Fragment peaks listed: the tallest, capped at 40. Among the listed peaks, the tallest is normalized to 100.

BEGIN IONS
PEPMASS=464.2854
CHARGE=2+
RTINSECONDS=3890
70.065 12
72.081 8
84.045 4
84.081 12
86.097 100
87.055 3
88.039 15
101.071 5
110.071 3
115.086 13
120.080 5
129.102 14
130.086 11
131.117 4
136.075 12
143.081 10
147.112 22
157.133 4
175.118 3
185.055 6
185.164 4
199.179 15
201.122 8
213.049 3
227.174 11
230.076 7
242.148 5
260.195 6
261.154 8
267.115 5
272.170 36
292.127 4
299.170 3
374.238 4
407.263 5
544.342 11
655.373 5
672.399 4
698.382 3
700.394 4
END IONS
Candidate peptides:
1) AALQGLLNK [firm]
Modified residues: none
Chemical formula: C41H74N12O12
Theoretical neutral mass: 926.5549 Da
Explained intensity: 62%
Bonds covered: 6 of 8
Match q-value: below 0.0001
Protein match: Trifunctional enzyme subunit beta, mitochondrial (HADHB, A0A671VLM2)
Protein's organism: Sparus aurata
Explained peaks: 84.045 is imm(Q-NH3), 84.081 is imm(K-NH3), 86.097 is imm(L/I), 87.055 is imm(N), 101.071 is imm(Q), 115.086 is a2+, 129.102 is y1-H2O+, 130.086 is y1-NH3+, 143.081 is b2+, 147.112 is y1+, 199.179 is LL-CO internal, 227.174 is LL internal, 242.148 is LQ internal, 261.154 is y2+, 299.170 is LQG internal, 374.238 is y3+, 544.342 is y5+, 655.373 is y6-NH3+, 672.399 is y6+

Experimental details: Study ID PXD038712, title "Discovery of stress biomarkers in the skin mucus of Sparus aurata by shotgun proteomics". The sample originates from Sparus aurata. Recorded for this sample: material: skin mucus; treatment: repeated net-handling. For digestion, trypsin was used. The spectra were recorded on Q Exactive.